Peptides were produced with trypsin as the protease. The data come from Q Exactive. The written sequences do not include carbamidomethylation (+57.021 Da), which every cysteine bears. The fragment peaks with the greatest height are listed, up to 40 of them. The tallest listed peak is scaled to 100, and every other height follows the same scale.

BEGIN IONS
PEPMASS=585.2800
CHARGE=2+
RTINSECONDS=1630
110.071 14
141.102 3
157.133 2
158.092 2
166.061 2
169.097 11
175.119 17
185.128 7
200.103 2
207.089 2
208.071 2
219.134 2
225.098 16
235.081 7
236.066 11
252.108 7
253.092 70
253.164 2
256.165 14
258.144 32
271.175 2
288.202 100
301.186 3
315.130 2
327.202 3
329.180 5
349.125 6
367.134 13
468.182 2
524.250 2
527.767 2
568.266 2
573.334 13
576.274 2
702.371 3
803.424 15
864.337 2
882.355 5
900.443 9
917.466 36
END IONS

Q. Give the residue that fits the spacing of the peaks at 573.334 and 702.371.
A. A gap of 129.037 fits glutamate (E), residue mass 129.043.

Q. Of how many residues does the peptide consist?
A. Its length is 10 residues.

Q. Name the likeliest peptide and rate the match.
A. DHNTEGLDIR [99%]

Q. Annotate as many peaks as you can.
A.
110.071  H immonium
158.092  y1-NH3+
175.119  y1+
225.098  a2+
235.081  b2-H2O+
252.108  HN internal
253.092  b2+
271.175  y2-NH3+
288.202  y2+
349.125  b3-H2O+
367.134  b3+
468.182  b4+
527.767  y9++
573.334  y5+
576.274  parent-H2O++
702.371  y6+
803.424  y7+
882.355  b8+
900.443  y8-NH3+
917.466  y8+

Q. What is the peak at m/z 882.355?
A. The peak at m/z 882.355 is assigned to b8+, which represents the first 8 residues (DHNTEGLD), charge 1+.

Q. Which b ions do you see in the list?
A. b2, b3, b4 and b8.

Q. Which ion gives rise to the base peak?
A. Peak m/z 288.202 -> y2+: the last 2 residues (IR), charge 1+.